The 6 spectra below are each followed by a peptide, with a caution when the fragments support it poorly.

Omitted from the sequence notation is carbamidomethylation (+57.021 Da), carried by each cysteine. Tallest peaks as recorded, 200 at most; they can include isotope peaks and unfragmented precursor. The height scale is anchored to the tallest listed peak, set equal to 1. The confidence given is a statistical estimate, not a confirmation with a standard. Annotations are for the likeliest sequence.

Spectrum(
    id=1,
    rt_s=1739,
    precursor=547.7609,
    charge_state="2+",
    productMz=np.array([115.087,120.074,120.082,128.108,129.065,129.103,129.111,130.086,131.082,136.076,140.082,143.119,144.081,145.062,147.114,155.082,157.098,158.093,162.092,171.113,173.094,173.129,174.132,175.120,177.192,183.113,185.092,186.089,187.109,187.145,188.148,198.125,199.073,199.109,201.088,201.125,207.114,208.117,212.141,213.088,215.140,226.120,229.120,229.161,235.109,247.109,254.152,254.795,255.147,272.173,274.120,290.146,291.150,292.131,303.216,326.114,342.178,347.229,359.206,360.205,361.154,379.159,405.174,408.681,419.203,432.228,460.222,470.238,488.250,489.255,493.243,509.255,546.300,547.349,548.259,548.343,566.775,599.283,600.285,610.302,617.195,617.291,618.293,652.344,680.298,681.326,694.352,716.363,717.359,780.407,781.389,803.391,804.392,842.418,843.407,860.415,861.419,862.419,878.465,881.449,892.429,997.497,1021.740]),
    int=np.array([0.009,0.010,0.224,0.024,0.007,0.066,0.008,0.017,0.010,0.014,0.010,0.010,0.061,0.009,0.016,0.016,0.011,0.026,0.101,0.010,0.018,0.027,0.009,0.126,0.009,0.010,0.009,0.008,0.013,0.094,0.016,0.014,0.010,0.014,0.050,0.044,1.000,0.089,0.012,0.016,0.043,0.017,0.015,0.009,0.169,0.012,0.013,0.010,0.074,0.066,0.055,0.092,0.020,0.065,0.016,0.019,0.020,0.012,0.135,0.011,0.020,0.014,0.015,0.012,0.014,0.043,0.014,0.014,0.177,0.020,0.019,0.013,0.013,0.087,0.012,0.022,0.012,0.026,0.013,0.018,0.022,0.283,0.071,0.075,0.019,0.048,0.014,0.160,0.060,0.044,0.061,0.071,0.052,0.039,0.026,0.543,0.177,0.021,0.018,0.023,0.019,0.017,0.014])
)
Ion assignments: y1 +R = 175.120 | y2 +P = 272.173 | y3 +S = 359.206 | y4 +E = 488.250 | y5 +E = 617.291 | y6 +V = 716.363 | y7 +S = 803.391 | y8 +G = 860.415 | b2 +SF = 235.109 | b3 +G = 292.131 | b4 +S = 379.159 | y1-NH3 = 158.093 | y2-NH3 = 255.147 | y3-NH3 = 342.178 | y4-H2O = 470.238 | y5-H2O = 599.283 | b3-H2O = 274.120 | b4-H2O = 361.154 | b5-H2O = 460.222 | a2 = 207.114 | GS internal = 145.062 | SP-CO internal = 157.098 | SP internal = 185.092 | SV internal = 187.109 | VE-CO internal = 201.125 | VE internal = 229.120 | immonium F = 120.082 | a2 isotope = 208.117 | y4 isotope = 489.255 | y5-H2O isotope = 600.285 | y5 isotope = 618.293 | y7 isotope = 804.392 | y8 isotope = 861.419 | y8 2nd isotope = 862.419
Rank 1: SFGSVEESPR
Posterior probability: 99%
Modifications: none | From protein: Outer dense fiber protein 4 (ODF4, Q2M2E3)

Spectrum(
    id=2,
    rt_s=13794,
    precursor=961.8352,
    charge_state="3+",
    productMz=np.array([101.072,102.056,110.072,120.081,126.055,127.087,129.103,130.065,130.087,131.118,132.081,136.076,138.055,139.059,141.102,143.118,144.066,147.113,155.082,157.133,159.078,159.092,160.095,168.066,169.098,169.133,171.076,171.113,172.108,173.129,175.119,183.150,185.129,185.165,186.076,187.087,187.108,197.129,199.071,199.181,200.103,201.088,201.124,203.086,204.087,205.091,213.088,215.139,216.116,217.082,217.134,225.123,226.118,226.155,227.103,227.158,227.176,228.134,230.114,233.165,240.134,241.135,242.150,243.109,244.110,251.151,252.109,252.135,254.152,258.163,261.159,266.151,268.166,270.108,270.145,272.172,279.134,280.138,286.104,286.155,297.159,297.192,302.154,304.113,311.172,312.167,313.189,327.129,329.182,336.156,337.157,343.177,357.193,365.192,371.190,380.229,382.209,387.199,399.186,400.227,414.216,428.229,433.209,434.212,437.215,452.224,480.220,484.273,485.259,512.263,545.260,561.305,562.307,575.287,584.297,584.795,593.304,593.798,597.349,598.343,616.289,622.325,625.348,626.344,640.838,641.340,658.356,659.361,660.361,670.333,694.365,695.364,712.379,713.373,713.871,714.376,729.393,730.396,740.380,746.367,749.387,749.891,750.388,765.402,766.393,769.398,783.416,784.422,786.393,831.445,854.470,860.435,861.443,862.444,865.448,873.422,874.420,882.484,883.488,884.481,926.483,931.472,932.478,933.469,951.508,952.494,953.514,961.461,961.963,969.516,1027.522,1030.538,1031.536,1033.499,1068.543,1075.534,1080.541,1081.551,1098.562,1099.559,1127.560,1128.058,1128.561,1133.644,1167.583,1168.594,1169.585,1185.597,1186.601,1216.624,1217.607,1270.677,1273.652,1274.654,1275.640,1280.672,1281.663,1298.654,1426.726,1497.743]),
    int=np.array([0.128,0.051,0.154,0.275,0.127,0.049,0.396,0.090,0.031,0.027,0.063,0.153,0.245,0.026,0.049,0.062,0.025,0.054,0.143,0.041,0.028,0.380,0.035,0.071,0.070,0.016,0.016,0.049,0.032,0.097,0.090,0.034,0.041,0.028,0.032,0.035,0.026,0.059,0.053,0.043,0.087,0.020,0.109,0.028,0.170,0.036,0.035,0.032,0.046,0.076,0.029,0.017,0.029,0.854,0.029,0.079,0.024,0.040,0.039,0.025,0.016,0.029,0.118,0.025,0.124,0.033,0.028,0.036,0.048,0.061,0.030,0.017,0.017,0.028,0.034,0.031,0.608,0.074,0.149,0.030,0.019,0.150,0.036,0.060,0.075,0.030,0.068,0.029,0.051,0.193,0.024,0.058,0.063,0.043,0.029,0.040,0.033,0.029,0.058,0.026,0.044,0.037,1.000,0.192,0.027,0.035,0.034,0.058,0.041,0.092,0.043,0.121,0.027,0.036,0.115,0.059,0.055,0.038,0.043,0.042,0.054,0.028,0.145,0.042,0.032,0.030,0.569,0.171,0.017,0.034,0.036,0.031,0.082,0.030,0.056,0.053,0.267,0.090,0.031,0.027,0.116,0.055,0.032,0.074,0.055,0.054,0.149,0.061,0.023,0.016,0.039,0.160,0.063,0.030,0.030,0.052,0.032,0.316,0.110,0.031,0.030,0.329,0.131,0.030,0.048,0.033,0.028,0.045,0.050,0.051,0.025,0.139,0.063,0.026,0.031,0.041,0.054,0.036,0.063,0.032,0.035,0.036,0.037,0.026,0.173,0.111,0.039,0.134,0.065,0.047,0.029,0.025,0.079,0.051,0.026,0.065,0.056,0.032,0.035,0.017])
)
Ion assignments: y2 +PY = 279.134 | y3 +G = 336.156 | y4 +P = 433.209 | y5 +K = 561.305 | y6 +P = 658.356 | y7 +A = 729.393 | y8 +M = 860.435 | y9 +A = 931.472 | y10 +V = 1030.538 | y11 +W = 1216.624 | y12 +G = 1273.652 | b2 +LF = 261.159 | b4 +NH = 512.263 | b5 +L = 625.348 | b6 +S = 712.379 | b7 +A = 783.416 | b8 +V = 882.484 | b9 +S = 969.516 | b9^2+ = 485.259 | b10 +E = 1098.562 | b11 +S = 1185.597 | b11^2+ = 593.304 | b13 +IQ = 1426.726 | b13^2+ = 713.871 | b14^2+ +A = 749.387 | b3-H2O = 357.193 | b6-H2O = 694.365 | b7-H2O = 765.402 | b7-NH3 = 766.393 | b9-H2O = 951.508 | b9-NH3 = 952.494 | b10-H2O = 1080.541 | b11-H2O = 1167.583 | b11-H2O^2+ = 584.297 | b12-H2O = 1280.672 | b12-H2O^2+ = 640.838 | b14-H2O^2+ = 740.380 | a2 = 233.165 | a5 = 597.349 | PG-CO internal = 127.087 | AP-CO internal = 141.102 | AV-CO internal = 143.118 | PG internal = 155.082 | AL-CO internal = 157.133 | SA internal = 159.078 | AP internal = 169.098 | AV internal = 171.113 | QA-CO internal = 172.108 | LS-CO internal = 173.129 | AL internal = 185.129 | VS internal = 187.108 | SE-H2O internal = 199.071 | QA internal = 200.103 | LS internal = 201.124 | AM internal = 203.086 | SE internal = 217.082 | PK internal = 226.155 | IQ internal = 242.150 | GW internal = 244.110 | HL internal = 251.151 | NH internal = 252.109 | PGP internal = 252.135 | SES-H2O internal = 286.104 | WV internal = 286.155 | APK internal = 297.192 | VAM internal = 302.154 | SES internal = 304.113 | SIQ-H2O internal = 311.172 | IQA internal = 313.189 | SIQ internal = 329.182 | GWV internal = 343.177 | NHL internal = 365.192 | PKPG internal = 380.229 | GWVA internal = 414.216 | ALGW internal = 428.229 | NHLS internal = 452.224 | immonium Q = 101.072 | immonium E = 102.056 | immonium H = 110.072 | immonium F = 120.081 | immonium Y = 136.076 | immonium W = 159.092 | immonium W isotope = 160.095 | PK internal isotope = 227.158 | y2 isotope = 280.138 | y3 isotope = 337.157 | y4 isotope = 434.212 | y5 isotope = 562.307 | b11-H2O^2+ isotope = 584.795 | b12-H2O^2+ isotope = 641.340 | y6 isotope = 659.361 | y6 2nd isotope = 660.361 | b6-H2O isotope = 695.364 | b13^2+ isotope = 714.376 | y7 isotope = 730.396 | b14^2+ isotope = 749.891 | b14^2+ 2nd isotope = 750.388 | b7 isotope = 784.422 | y8 isotope = 861.443 | y8 2nd isotope = 862.444 | b8 isotope = 883.488 | y9 isotope = 932.478 | y10 isotope = 1031.536 | b10-H2O isotope = 1081.551 | b10 isotope = 1099.559 | b11-H2O isotope = 1168.594 | b11 isotope = 1186.601 | y12 isotope = 1274.654
Rank 1: LFNHLSAVSESIQALGWVAMAPKPGPY
Posterior probability: 99%
Modifications: none | From protein: Adenylyl cyclase-associated protein 1 (CAP1, Q01518)

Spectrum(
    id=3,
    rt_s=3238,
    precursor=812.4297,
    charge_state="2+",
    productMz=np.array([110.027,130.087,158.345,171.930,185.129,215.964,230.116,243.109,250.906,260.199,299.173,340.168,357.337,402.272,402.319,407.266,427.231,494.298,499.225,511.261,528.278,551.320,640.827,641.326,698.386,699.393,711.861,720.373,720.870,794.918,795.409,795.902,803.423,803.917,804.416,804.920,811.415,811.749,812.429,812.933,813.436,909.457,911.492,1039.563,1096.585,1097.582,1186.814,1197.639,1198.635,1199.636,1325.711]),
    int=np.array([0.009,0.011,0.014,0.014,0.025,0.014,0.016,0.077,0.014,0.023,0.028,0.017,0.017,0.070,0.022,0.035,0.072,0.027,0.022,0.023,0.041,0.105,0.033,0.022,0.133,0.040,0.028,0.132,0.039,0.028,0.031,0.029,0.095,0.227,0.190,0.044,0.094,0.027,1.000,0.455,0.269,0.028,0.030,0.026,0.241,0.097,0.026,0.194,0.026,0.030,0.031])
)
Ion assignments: y2 +LK = 260.199 | y3 +F = 407.266 | y4 +S = 494.298 | y5 +G = 551.320 | y6 +F = 698.386 | y8 +NV = 911.492 | y9 +Q = 1039.563 | y10 +G = 1096.585 | y11 +T = 1197.639 | y12 +Q = 1325.711 | y13^2+ +N = 720.373 | b2 +LA = 185.129 | b3 +N = 299.173 | b4 +Q = 427.231 | b5 +T = 528.278 | y1-NH3 = 130.087 | y13-NH3^2+ = 711.861 | b5-NH3 = 511.261 | b9-NH3 = 909.457 | p-H2O^2+ = 803.423 | p-NH3^2+ = 803.917 | p^2+ = 812.429 | QT internal = 230.116 | NQ internal = 243.109 | y6 isotope = 699.393 | y13^2+ isotope = 720.870 | p-NH3^2+ isotope = 804.416 | p-NH3^2+ 2nd isotope = 804.920 | p^2+ isotope = 812.933 | p^2+ 2nd isotope = 813.436 | y10 isotope = 1097.582 | y11 isotope = 1198.635 | y11 2nd isotope = 1199.636
Rank 1: LANQTGQNVFGSFLK
Posterior probability: 99%
Modifications: none | From protein: Regulator of G-protein signaling 1 (RGS1, Q08116)

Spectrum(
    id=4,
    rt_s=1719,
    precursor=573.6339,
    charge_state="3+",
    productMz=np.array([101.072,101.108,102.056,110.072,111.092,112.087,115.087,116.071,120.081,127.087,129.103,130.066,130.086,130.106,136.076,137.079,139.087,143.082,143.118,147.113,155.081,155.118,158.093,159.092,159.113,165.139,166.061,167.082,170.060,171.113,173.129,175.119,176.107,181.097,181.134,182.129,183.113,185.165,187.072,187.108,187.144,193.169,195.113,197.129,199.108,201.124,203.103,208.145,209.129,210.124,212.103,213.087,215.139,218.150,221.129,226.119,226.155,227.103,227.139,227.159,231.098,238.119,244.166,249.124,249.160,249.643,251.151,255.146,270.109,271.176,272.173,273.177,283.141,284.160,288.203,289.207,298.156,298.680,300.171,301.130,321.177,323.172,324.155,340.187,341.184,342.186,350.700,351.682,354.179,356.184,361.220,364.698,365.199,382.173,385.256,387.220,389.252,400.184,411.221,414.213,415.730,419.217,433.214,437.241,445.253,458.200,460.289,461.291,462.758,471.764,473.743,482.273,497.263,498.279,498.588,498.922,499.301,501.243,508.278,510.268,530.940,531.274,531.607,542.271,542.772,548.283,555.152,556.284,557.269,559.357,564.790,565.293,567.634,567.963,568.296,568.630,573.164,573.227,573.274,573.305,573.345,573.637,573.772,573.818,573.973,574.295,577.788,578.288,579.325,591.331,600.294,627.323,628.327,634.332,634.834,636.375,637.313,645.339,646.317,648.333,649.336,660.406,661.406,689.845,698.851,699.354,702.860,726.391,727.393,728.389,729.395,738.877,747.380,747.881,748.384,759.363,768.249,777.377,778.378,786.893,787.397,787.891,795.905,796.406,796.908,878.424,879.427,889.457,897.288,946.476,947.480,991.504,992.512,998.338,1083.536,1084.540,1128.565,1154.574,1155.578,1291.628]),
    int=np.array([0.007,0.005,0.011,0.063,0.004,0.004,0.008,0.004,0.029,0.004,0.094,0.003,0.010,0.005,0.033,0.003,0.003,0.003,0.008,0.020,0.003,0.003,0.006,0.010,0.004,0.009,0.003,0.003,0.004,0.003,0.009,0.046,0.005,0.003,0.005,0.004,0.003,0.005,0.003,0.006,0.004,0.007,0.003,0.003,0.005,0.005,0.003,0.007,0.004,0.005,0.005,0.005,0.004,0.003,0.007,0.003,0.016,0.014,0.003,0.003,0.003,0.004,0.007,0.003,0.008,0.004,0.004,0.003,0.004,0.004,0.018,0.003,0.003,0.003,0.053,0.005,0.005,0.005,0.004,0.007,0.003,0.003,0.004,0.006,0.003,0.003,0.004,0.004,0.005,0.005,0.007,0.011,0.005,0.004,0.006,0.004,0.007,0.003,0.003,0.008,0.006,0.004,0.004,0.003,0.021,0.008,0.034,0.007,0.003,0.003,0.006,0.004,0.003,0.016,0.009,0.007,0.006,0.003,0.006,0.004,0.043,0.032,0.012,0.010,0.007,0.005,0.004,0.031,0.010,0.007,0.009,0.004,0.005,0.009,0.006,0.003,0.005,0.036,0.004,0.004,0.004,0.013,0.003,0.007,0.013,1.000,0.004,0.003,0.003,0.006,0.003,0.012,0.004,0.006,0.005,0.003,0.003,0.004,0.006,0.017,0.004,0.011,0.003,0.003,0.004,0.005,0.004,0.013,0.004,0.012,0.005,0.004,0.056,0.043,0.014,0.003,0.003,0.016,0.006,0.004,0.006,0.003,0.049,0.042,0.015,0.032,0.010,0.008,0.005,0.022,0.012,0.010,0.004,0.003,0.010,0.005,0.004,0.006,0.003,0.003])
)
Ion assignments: y1 +R = 175.119 | y3 +SV = 361.220 | y4 +H = 498.279 | y4^2+ = 249.643 | y5 +E = 627.323 | y6 +V = 726.391 | y7 +Y = 889.457 | y8 +G = 946.476 | y8^2+ = 473.743 | y9 +H = 1083.536 | y9^2+ = 542.271 | y10 +A = 1154.574 | y10^2+ = 577.788 | y11^2+ +I = 634.332 | y12^2+ +E = 698.851 | y13^2+ +P = 747.380 | y13^3+ = 498.588 | y14^2+ +P = 795.905 | y14^3+ = 530.940 | b2 +KP = 226.155 | b6 = 636.375 | b7^2+ +H = 387.220 | b8^2+ +G = 415.730 | b9^2+ +Y = 497.263 | y1-NH3 = 158.093 | y12-H2O^2+ = 689.845 | y14-H2O^2+ = 786.893 | y14-NH3^2+ = 787.397 | b2-H2O = 208.145 | b2-NH3 = 209.129 | a1 = 101.108 | p-H2O^3+ = 567.634 | p-NH3^3+ = 567.963 | p^3+ = 573.637 | PPE internal = 324.155 | PEI internal = 340.187 | PEIA internal = 411.221 | PPEI internal = 437.241 | PPEIA internal = 508.278 | PEIAH internal = 548.283 | PPEIAH internal = 645.339 | immonium E = 102.056 | immonium H = 110.072 | immonium R-NH3 = 112.087 | immonium Y = 136.076 | immonium Y isotope = 137.079 | b2 isotope = 227.159 | y13^3+ isotope = 498.922 | y14^3+ isotope = 531.274 | y14^3+ 2nd isotope = 531.607 | y9^2+ isotope = 542.772 | p-NH3^3+ isotope = 568.296 | p-NH3^3+ 2nd isotope = 568.630 | p^3+ isotope = 573.973 | y10^2+ isotope = 578.288 | y5 isotope = 628.327 | y11^2+ isotope = 634.834 | y12^2+ isotope = 699.354 | y6 isotope = 727.393 | y13^2+ isotope = 747.881 | y13^2+ 2nd isotope = 748.384 | y14-NH3^2+ isotope = 787.891 | y14^2+ isotope = 796.406 | y14^2+ 2nd isotope = 796.908 | y8 isotope = 947.480 | y9 isotope = 1084.540 | y10 isotope = 1155.578
Rank 1: KPPEIAHGYVEHSVR
Posterior probability: 99%
Modifications: none | From protein: Haptoglobin (HP, P00738)

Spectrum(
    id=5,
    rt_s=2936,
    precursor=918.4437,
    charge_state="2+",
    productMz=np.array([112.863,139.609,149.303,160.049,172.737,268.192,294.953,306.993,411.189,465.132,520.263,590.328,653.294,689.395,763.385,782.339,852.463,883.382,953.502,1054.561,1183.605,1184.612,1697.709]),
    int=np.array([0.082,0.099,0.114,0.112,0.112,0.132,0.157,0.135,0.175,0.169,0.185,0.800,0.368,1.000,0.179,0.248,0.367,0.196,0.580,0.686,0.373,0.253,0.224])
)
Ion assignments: y5 = 590.328 | y6 +V = 689.395 | y7 +Y = 852.463 | y8 +T = 953.502 | y9 +T = 1054.561 | y10 +E = 1183.605 | b4 = 411.189 | b6 +NQ = 653.294 | b7 +E = 782.339 | b8 +T = 883.382 | y10 isotope = 1184.612
Rank 1: (-17.03)-QDALNQETTYVSNLTR
Posterior probability: 90%
Modifications: cyclisation to pyroglutamate on the N-terminus | From protein: GPN-loop GTPase 1 (GPN1, Q9HCN4)

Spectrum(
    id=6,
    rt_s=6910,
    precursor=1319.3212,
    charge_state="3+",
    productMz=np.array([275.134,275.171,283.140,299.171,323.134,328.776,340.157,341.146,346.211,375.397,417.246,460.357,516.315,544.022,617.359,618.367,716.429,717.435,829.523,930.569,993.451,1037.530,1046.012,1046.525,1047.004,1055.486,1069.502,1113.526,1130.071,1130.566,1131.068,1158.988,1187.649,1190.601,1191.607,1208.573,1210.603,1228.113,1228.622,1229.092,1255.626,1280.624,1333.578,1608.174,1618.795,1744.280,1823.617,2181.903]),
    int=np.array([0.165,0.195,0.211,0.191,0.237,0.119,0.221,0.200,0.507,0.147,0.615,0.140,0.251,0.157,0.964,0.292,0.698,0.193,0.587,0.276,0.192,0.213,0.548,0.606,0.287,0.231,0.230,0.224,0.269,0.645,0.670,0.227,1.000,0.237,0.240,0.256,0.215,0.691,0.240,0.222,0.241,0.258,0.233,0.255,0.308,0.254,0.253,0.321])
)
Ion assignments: y3 +AGK = 275.171 | y4 +A = 346.211 | y5 +A = 417.246 | y6 +V = 516.315 | y7 +T = 617.359 | y8 +V = 716.429 | y9 +L = 829.523 | y10 +T = 930.569 | y12 +EQ = 1187.649 | y21^2+ = 1046.012 | y23^2+ +PA = 1130.071 | y25^2+ +PV = 1228.113 | PAGG internal = 283.140 | y7 isotope = 618.367 | y8 isotope = 717.435 | y23^2+ isotope = 1130.566 | y23^2+ 2nd isotope = 1131.068 | y25^2+ isotope = 1228.622
Rank 1: LRAEDGFEDQILIPVPAPAGGDDDYIEQTLVTVAAAGK with an M+1 precursor
Posterior probability: 60%
Close rivals: LRAEDGFEDQ(+0.98)ILIPVPAPAGGDDDYIEQTLVTVAAAGK, 30%
The extra dalton could be deamidation or an isotope peak.
From protein: Transcriptional repressor protein YY1 (YY1, P25490)

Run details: The biological source of the sample is Homo sapiens. Ion dissociation was performed by HCD.